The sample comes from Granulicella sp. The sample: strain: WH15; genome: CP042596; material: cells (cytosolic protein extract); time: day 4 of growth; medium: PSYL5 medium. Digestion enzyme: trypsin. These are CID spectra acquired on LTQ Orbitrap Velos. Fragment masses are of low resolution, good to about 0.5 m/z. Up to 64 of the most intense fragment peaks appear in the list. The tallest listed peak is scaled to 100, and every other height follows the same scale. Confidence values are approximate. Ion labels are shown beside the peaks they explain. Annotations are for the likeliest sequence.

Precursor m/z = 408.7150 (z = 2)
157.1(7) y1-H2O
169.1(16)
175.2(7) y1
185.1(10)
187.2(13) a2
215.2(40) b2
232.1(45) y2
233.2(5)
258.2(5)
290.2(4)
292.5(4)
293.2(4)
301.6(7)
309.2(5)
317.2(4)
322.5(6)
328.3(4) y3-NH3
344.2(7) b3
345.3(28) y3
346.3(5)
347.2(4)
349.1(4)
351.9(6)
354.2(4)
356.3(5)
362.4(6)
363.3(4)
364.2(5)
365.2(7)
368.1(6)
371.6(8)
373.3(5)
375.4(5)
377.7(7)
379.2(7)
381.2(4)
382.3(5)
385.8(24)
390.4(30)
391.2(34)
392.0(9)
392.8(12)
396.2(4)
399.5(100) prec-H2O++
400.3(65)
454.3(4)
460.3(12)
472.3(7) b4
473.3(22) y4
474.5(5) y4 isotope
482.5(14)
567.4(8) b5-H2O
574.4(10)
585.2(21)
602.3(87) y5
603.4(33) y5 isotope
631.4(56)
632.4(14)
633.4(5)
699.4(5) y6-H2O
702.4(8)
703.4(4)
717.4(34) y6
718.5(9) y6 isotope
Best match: VDEQLGR
Probability correct: 99%
Not ruled out: -
Chemical formula: C33H57N11O13
Calculated mass: 815.4137 Da
Intensity explained: 48%
Bonds covered: 6 of 6